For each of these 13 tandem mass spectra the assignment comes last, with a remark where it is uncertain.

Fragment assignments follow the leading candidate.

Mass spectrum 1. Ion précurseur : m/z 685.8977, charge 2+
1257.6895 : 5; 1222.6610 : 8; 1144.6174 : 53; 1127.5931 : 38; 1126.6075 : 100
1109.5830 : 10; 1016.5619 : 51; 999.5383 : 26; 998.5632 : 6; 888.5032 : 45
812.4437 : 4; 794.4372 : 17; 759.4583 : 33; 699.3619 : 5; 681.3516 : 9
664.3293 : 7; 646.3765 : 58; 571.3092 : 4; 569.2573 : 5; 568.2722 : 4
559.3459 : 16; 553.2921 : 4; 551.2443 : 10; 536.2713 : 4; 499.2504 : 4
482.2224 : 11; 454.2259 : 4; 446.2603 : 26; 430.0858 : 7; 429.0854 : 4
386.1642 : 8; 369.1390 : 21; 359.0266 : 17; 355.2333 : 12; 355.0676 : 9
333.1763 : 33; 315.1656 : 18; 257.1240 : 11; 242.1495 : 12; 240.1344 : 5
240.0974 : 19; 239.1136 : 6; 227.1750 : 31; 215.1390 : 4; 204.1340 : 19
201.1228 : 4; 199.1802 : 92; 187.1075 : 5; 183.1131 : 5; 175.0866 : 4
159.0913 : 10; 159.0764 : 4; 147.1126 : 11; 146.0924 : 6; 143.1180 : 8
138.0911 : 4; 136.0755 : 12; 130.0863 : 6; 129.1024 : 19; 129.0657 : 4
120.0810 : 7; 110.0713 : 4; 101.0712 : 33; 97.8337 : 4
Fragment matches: 147.11 [y1]; 333.18 [y2]; 446.26 [y3]; 559.35 [y4]; 646.38 [y5]; 759.46 [y6]; 888.50 [y7]; 1016.56 [y8]; 1144.62 [y9]; 227.18 [b2]; 355.23 [b3]; 812.44 [b7]; 129.10 [y1-H2O]; 130.09 [y1-NH3]; 315.17 [y2-H2O]; 999.54 [y8-NH3]; 1126.61 [y9-H2O]; 1127.59 [y9-NH3]; 794.44 [b7-H2O]; 199.18 [a2]; 183.11 [internal IS-H2O]; 201.12 [internal IS]; 242.15 [internal IQ]; 257.12 [internal QQ]; 386.16 [internal QQE]; 499.25 [internal IQQE]; 101.07 [immonium Q]
Possible sequences:
1. IIQQEISLIE[Carbamidomethyl]K (75%)
Precursor neutral mass: 1369.781 Da

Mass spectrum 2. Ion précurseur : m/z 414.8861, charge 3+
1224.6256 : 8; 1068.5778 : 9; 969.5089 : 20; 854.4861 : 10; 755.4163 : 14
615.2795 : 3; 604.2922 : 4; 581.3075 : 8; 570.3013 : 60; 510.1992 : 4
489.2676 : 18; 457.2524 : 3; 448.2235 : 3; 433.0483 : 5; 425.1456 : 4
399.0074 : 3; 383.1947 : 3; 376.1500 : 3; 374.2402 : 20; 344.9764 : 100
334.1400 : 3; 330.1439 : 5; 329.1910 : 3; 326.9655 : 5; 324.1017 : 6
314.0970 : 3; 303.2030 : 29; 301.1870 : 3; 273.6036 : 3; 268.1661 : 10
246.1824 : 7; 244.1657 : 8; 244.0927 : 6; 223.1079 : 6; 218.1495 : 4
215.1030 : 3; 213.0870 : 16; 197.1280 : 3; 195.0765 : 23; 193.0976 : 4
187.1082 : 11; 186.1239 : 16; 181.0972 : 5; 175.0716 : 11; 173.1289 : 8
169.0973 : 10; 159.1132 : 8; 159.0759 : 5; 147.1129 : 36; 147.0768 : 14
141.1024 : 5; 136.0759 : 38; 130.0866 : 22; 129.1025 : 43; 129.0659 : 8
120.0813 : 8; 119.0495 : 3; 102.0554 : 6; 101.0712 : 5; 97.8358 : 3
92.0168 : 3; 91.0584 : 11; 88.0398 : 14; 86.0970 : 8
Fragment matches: 329.19 [y3]; 570.30 [y6]; 755.42 [y7]; 854.49 [y8]; 969.51 [y9]; 1068.58 [y10]; 175.07 [b2]; 147.08 [a2]; 88.04 [immonium D]
Possible sequences:
1. SSVDVK[Carbamidomethyl]PGSGPR (90%)
PTMs: carbamidomethylation on K6 | Calculated mass: 1241.6364 Da | Precursor neutral mass: 1241.636 Da

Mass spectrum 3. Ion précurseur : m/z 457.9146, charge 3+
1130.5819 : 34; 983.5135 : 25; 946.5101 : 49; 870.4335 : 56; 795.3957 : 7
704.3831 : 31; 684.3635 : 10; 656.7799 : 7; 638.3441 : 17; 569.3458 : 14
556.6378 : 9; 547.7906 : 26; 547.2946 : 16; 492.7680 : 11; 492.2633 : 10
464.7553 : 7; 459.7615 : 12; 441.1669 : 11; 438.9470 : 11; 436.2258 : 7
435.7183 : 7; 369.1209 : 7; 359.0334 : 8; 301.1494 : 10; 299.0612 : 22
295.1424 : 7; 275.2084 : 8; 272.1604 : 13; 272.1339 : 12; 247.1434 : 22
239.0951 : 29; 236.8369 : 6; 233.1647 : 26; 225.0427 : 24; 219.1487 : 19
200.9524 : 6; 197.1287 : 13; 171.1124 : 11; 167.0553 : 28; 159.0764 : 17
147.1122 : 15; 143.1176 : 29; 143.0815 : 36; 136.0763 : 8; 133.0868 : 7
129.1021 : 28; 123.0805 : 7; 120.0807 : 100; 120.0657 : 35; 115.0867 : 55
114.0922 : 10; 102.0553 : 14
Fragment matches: 147.11 [y1]; 275.21 [y2]; 569.35 [y4]; 684.36 [y5]; 870.43 [y6]; 435.72 [y6 2+]; 983.51 [y7]; 492.26 [y7 2+]; 1130.58 [y8]; 143.08 [b2]; 129.10 [y1-H2O]; 115.09 [a2]; 120.08 [immonium F]; 492.77 [y7 2+ 13C]
Possible sequences:
1. AAVFLE[Carbamidomethyl]DFFKK (70%)
2. AAVFLED[Carbamidomethyl]FFKK (5%)
These differ only in where the modification sits.
Precursor neutral mass: 1370.722 Da

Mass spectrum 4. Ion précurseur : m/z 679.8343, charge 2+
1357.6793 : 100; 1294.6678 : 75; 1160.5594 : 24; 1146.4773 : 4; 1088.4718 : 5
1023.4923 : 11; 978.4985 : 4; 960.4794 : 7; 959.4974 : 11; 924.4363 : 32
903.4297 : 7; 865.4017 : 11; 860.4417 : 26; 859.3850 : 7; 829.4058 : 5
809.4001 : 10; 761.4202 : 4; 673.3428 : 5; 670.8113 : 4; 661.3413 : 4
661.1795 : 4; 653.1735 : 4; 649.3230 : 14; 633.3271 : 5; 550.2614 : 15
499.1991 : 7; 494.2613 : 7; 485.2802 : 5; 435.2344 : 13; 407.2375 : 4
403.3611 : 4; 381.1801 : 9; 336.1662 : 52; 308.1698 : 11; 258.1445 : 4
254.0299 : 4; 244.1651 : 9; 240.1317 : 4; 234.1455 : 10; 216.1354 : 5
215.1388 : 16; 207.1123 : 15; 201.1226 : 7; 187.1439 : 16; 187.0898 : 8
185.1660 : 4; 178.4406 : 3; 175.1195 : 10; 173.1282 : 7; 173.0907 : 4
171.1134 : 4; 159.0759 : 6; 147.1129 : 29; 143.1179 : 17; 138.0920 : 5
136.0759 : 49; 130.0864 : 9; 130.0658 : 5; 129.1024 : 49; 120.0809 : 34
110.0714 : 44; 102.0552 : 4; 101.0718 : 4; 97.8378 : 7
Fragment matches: 147.11 [y1]; 234.15 [y2]; 381.18 [y3]; 494.26 [y4]; 809.40 [y7]; 924.44 [y8]; 1023.49 [y9]; 1160.56 [y10]; 336.17 [b3]; 435.23 [b4]; 550.26 [b5]; 649.32 [b6]; 865.40 [b8]; 978.50 [b9]; 129.10 [y1-H2O]; 130.09 [y1-NH3]; 216.14 [y2-H2O]; 959.50 [y9-CH4SO]; 960.48 [b9-H2O]; 171.11 [a2]; 308.17 [a3]; 407.24 [a4]; 102.06 [immonium E]; 110.07 [immonium H]
Possible sequences:
1. [Formyl]-VAHVDVSEIM[Oxidation]SK (85%)
PTMs: formylation on the N-terminus and oxidation on M10 | Calculated mass: 1357.6548 Da | Precursor neutral mass: 1357.654 Da

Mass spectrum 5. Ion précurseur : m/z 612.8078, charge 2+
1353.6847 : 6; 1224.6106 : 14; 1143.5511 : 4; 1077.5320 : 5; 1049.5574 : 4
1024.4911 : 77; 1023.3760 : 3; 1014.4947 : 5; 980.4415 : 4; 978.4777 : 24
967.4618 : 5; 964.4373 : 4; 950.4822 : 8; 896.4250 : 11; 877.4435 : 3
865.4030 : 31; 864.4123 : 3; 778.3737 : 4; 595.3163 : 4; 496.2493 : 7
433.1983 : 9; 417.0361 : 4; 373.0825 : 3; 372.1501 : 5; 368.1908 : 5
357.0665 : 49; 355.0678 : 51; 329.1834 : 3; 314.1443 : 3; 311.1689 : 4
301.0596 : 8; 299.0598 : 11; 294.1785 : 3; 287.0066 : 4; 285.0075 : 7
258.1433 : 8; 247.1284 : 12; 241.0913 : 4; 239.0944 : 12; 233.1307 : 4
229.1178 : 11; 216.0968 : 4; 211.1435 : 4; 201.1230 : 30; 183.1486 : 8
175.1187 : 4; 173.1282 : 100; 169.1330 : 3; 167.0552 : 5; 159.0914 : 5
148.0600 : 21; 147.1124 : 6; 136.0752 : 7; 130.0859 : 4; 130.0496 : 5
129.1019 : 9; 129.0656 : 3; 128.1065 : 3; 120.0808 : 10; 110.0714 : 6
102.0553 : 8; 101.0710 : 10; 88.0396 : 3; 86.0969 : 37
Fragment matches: 148.06 [y1]; 247.13 [y2]; 896.43 [y8]; 967.46 [y9]; 1024.49 [y10]; 201.12 [b2]; 258.14 [b3]; 329.18 [b4]; 865.40 [b9]; 978.48 [b10]; 130.05 [y1-H2O]; 229.12 [y2-H2O]; 311.17 [b4-H2O]; 368.19 [b5-H2O]; 496.25 [b6-H2O]; 595.32 [b7-H2O]; 173.13 [a2]; 1224.61 [precursor]; 129.07 [internal GA]; 314.14 [internal GAGQ]; 86.10 [immonium L/I]; 101.07 [immonium Q]; 102.06 [immonium E]
Possible sequences:
1. TVGAGQVTEIVE with a sodium ion in place of a proton (+21.982 Da) (unlocalised) (90%)
Precursor neutral mass: 1223.601 Da

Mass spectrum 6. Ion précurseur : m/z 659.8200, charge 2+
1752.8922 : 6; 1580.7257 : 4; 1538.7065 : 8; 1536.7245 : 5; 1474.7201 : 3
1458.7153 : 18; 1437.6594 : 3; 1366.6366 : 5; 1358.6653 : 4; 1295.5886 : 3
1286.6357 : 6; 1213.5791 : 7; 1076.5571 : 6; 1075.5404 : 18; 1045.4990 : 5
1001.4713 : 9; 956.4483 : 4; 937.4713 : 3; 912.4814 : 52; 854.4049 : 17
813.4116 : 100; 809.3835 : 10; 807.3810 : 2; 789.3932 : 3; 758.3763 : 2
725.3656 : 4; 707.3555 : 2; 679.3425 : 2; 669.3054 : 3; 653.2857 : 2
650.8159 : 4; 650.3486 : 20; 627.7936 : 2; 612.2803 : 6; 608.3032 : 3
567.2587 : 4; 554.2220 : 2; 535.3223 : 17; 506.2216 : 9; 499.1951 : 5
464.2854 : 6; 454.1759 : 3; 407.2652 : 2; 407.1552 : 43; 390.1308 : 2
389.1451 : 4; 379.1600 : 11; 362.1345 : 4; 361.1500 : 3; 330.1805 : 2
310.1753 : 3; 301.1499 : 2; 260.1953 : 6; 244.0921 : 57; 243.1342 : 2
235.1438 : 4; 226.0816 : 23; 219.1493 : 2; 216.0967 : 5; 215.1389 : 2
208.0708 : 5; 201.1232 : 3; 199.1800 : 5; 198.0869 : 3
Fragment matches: 260.20 [y2]; 407.27 [y3]; 464.29 [y4]; 535.32 [y5]; 650.35 [y6]; 813.41 [y7]; 912.48 [y8]; 1075.54 [y9]; 244.09 [b2]; 407.16 [b3]; 506.22 [b4]; 226.08 [b2-H2O]; 389.15 [b3-H2O]; 390.13 [b3-NH3]; 216.10 [a2]; 379.16 [a3]; 650.82 [precursor-H2O 2+]
Possible sequences:
1. [Formyl]-SQYVYDAGFIK (75%)
2. S[Formyl]QYVYDAGFIK (15%)
These differ only in where the modification sits.
Precursor neutral mass: 1317.625 Da

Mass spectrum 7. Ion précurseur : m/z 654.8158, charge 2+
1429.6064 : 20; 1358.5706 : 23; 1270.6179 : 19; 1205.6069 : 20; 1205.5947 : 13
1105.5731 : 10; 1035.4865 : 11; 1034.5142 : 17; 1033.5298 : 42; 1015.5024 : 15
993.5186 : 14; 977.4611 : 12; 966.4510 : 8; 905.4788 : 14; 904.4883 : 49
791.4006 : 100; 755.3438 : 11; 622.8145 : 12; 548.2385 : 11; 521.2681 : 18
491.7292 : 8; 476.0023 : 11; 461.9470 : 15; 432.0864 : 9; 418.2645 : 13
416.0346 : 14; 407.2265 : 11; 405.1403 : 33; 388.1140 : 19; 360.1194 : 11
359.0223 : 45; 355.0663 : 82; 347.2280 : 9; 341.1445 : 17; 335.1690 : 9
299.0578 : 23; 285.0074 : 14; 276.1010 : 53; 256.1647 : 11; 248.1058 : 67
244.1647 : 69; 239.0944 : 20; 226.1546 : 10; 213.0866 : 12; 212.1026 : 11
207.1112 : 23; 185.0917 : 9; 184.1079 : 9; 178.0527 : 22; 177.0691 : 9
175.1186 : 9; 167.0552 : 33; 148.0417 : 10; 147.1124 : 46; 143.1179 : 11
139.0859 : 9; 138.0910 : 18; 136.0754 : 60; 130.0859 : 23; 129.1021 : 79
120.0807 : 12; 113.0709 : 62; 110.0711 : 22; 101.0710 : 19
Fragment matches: 147.11 [y1]; 244.16 [y2]; 407.23 [y3]; 521.27 [y4]; 791.40 [y7]; 904.49 [y8]; 1033.53 [y9]; 276.10 [b2]; 405.14 [b3]; 129.10 [y1-H2O]; 130.09 [y1-NH3]; 226.15 [y2-H2O]; 1015.50 [y9-H2O]; 212.10 [b2-CH4SO]; 341.14 [b3-CH4SO]; 177.07 [a1]; 248.11 [a2]; 622.81 [precursor-CH4SO 2+]; 136.08 [immonium Y]
Possible sequences:
1. [Carbamidomethyl]-M[Oxidation]AEIGNVNYPK (55%)
Precursor neutral mass: 1307.617 Da

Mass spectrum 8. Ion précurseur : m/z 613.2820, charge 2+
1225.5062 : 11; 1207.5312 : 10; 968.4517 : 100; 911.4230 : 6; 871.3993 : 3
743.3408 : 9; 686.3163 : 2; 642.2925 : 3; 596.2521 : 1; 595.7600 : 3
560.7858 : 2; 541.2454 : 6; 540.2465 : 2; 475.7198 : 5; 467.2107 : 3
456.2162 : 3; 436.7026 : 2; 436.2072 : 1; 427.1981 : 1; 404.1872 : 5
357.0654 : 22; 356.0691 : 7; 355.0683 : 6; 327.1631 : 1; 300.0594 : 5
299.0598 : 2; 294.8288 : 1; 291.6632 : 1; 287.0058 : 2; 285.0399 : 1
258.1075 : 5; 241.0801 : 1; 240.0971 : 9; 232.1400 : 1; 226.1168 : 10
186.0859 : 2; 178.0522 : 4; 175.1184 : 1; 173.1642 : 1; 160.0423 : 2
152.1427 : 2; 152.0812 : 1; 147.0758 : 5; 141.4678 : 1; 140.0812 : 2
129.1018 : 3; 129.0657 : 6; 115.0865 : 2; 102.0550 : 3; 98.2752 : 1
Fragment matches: 175.12 [y1]; 404.19 [y3]; 541.25 [y4]; 642.29 [y5]; 743.34 [y6]; 871.40 [y7]; 436.21 [y7 2+]; 968.45 [y8]; 258.11 [b2]; 427.20 [y7-H2O 2+]; 475.72 [y8-H2O 2+]; 540.25 [y9-NH3 2+]; 240.10 [b2-H2O]; 241.08 [b2-NH3]; 102.06 [a1]; 327.16 [a3]; 226.12 [internal QP]
Possible sequences:
1. EQPQTTHGD[Carbamidomethyl]R (70%)
Precursor neutral mass: 1224.549 Da

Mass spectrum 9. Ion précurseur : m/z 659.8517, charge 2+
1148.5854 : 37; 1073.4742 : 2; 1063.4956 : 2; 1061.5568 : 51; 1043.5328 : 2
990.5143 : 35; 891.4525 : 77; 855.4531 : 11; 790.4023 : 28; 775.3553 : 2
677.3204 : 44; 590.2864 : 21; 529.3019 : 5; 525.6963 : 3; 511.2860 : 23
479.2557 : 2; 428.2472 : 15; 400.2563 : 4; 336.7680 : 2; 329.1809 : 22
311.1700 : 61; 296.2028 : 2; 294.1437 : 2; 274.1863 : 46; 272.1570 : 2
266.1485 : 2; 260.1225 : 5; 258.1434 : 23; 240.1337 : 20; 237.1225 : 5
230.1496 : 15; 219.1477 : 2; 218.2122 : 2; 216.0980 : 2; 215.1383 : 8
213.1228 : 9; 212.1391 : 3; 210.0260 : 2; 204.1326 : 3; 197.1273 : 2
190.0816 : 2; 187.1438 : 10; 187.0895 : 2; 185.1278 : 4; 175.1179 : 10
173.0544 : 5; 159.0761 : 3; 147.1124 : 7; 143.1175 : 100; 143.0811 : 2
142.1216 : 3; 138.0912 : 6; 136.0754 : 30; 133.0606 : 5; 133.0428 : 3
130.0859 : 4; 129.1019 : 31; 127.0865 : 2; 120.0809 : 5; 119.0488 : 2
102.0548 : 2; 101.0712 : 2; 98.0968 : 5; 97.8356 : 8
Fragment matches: 175.12 [y1]; 274.19 [y2]; 590.29 [y6]; 677.32 [y7]; 790.40 [y8]; 891.45 [y9]; 990.51 [y10]; 1061.56 [y11]; 1148.59 [y12]; 258.14 [b2]; 329.18 [b3]; 428.25 [b4]; 529.30 [b5]; 1043.53 [y11-H2O]; 240.13 [b2-H2O]; 311.17 [b3-H2O]; 511.29 [b5-H2O]; 855.45 [b9-H2O]; 143.12 [a1]; 230.15 [a2]; 400.26 [a4]; 159.08 [internal SA]; 173.05 [internal GD]; 187.14 [internal TL-CO]; 197.13 [internal TL-H2O]; 215.14 [internal TL]; 272.16 [internal AVT]
Possible sequences:
1. [Carbamidomethyl]-ISAVTLSGSGDVR (80%)
Precursor neutral mass: 1317.689 Da

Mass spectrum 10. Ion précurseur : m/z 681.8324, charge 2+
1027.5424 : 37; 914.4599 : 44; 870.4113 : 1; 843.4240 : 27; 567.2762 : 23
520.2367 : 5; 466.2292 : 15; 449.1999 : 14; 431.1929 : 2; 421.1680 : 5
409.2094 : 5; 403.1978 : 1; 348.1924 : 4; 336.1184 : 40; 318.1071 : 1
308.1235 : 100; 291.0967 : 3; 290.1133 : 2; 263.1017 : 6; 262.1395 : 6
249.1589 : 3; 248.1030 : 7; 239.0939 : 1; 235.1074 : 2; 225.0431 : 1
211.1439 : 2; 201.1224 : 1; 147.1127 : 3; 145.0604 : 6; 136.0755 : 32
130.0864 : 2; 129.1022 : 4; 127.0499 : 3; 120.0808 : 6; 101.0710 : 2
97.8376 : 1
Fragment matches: 147.11 [y1]; 262.14 [y2]; 409.21 [y3]; 466.23 [y4]; 567.28 [y5]; 843.42 [y7]; 914.46 [y8]; 1027.54 [y9]; 336.12 [b2]; 449.20 [b3]; 520.24 [b4]; 129.10 [y1-H2O]; 130.09 [y1-NH3]; 318.11 [b2-H2O]; 431.19 [b3-H2O]; 145.06 [a1]; 308.12 [a2]; 235.11 [internal AY]; 263.10 [internal FD]; 348.19 [internal YLA]; 421.17 [internal TGFD]; 120.08 [immonium F]; 136.08 [immonium Y]
Possible sequences:
1. D[Carbamidomethyl]YLAYITGFDK (55%)
2. [Carbamidomethyl]-DYLAYITGFDK (15%)
These differ only in where the modification sits.
Precursor neutral mass: 1361.650 Da

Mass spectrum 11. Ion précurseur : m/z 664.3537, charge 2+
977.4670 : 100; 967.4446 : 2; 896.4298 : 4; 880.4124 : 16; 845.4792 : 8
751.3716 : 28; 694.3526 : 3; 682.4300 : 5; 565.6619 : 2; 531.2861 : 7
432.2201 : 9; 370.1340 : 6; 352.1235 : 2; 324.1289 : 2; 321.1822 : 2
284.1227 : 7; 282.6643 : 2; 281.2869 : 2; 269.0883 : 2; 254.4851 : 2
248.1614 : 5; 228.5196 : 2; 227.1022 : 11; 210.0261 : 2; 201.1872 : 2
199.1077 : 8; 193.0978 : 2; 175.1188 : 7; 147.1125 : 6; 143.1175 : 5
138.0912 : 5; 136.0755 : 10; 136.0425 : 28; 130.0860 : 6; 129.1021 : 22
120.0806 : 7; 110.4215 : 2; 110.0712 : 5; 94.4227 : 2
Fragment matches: 147.11 [y1]; 248.16 [y2]; 682.43 [y6]; 845.48 [y7]; 269.09 [b3]; 370.13 [b4]; 896.43 [b8]; 967.44 [b9]; 129.10 [y1-H2O]; 130.09 [y1-NH3]; 352.12 [b4-H2O]; 110.07 [immonium H]; 136.08 [immonium Y]
Possible sequences:
1. D[Dehydrated]GNTLYHLAITK (80%)
2. DGNT[Dehydrated]LYHLAITK (5%)
These differ only in where the modification sits.
Precursor neutral mass: 1326.693 Da

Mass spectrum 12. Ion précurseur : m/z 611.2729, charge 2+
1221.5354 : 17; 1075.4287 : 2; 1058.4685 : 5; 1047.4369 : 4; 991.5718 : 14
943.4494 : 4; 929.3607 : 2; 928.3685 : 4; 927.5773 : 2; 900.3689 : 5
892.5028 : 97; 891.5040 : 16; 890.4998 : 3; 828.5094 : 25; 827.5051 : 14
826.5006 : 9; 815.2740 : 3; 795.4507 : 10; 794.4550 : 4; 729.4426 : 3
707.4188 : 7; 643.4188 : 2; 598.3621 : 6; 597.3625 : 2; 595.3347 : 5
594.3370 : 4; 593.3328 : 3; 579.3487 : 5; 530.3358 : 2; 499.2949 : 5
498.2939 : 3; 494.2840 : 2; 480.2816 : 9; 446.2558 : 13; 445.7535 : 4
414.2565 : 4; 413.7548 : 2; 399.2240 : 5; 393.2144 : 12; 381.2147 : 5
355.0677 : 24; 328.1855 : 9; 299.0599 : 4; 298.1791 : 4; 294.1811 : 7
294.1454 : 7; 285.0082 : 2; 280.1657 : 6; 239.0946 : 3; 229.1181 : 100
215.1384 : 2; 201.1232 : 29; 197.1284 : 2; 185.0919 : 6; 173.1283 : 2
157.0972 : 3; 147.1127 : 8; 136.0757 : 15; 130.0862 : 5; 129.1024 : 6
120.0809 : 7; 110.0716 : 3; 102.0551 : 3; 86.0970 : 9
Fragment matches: 147.11 [y1]; 294.18 [y2]; 943.45 [y8]; 1058.47 [y9]; 815.27 [b7]; 928.37 [b8]; 1075.43 [b9]; 129.10 [y1-H2O]; 130.09 [y1-NH3]; 900.37 [a8]; 1047.44 [a9]; 1221.54 [precursor]; 86.10 [immonium L/I]; 120.08 [immonium F]; 136.08 [immonium Y]
Possible sequences:
1. YDDNDVAIFK with a sodium ion in place of a proton (+21.982 Da) (unlocalised) (40%)
Precursor neutral mass: 1220.531 Da

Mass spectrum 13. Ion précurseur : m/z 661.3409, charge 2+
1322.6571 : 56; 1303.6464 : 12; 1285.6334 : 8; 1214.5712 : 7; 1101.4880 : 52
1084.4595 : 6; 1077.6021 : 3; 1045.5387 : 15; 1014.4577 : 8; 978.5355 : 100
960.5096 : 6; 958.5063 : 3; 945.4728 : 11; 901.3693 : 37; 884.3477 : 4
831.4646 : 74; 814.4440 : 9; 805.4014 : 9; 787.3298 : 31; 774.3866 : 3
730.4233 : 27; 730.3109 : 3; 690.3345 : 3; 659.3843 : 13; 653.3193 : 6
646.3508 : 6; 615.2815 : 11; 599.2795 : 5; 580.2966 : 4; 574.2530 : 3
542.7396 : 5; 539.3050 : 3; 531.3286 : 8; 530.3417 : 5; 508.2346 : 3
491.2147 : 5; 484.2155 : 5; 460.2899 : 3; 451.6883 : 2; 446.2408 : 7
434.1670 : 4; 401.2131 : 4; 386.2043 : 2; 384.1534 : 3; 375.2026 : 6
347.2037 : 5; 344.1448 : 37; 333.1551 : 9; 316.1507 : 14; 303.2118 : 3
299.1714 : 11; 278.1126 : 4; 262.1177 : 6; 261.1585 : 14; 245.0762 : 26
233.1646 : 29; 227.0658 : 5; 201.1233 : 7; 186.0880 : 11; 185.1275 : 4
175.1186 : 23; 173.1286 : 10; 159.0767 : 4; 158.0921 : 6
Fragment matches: 175.12 [y1]; 303.21 [y2]; 530.34 [y4]; 659.38 [y5]; 730.42 [y6]; 831.46 [y7]; 978.54 [y8]; 1077.60 [y9]; 539.31 [y9 2+]; 245.08 [b2]; 344.14 [b3]; 491.21 [b4]; 158.09 [y1-NH3]; 814.44 [y7-NH3]; 227.07 [b2-H2O]; 574.25 [b5-H2O]; 316.15 [a3]
Possible sequences:
1. [Formyl]-SEVFTAEQVKR (65%)
2. S[Formyl]EVFTAEQVKR (25%)
These differ only in where the modification sits.
Precursor neutral mass: 1320.667 Da

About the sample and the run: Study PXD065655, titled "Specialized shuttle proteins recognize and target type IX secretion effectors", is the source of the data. This one is from Flavobacterium johnsoniae. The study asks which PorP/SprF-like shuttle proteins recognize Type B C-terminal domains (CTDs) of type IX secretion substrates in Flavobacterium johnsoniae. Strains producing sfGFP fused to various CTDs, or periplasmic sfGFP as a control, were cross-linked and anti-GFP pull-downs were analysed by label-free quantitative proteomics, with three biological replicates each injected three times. Digest: trypsin. These spectra were measured on Q Exactive Plus. The peak lists were processed by MaxQuant, which moves fragments of known charge to their 1+ m/z.